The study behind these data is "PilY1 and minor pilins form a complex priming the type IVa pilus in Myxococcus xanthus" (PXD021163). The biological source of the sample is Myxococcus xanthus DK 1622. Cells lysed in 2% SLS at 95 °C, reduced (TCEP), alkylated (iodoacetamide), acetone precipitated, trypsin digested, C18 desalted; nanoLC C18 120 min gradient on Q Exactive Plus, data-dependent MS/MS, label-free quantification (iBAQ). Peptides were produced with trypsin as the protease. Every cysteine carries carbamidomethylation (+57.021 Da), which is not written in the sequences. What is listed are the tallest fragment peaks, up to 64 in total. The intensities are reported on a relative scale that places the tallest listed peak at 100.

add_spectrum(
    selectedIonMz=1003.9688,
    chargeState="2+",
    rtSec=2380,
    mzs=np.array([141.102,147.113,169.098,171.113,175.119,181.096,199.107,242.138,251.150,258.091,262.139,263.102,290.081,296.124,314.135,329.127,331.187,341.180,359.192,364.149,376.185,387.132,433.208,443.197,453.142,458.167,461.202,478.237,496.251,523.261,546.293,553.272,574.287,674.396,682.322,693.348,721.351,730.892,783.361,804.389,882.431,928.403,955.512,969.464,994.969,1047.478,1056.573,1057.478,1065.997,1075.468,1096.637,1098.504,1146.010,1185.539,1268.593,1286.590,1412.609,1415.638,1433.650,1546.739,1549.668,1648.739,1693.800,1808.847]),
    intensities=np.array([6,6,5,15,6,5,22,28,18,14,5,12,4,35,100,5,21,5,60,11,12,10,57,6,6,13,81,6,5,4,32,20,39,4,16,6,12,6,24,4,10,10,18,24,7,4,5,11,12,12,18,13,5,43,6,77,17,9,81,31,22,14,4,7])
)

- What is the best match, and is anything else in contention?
  1. PTDFLFTSESVTEGHPDK | near certain

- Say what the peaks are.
  y1 = 147.113 | a2 = 171.113 | b2-H2O = 181.096 | b2 = 199.107 | y2 = 262.139 | internal DF = 263.102 | b3-H2O = 296.124 | b3 = 314.135 | y3-H2O = 341.180 | y3 = 359.192 | internal TDF = 364.149 | internal DFL = 376.185 | a4 = 433.208 | b4-H2O = 443.197 | b4 = 461.202 | y4-H2O = 478.237 | y4 = 496.251 | a5 = 546.293 | y5 = 553.272 | b5 = 574.287 | y6 = 682.322 | b6 = 721.351 | y7 = 783.361 | b7-H2O = 804.389 | y8 = 882.431 | y9 = 969.464 | prec-H2O²⁺ = 994.969 | y10 = 1098.504 | y11 = 1185.539 | y12 = 1286.590 | y13-H2O = 1415.638 | y13 = 1433.650 | y14 = 1546.739 | b15 = 1648.739 | y15 = 1693.800 | y16 = 1808.847

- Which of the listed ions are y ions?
  y1, y2, y3, y4, y5, y6, y7, y8, y9, y10, y11, y12, y13, y14, y15 and y16.

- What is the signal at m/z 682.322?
  Ion: y6. m/z: 682.322. Corresponds to the last 6 residues (EGHPDK), charge 1+.

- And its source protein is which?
  S-adenosylmethionine synthase (metK, Q1CY83), residues 2 to 19.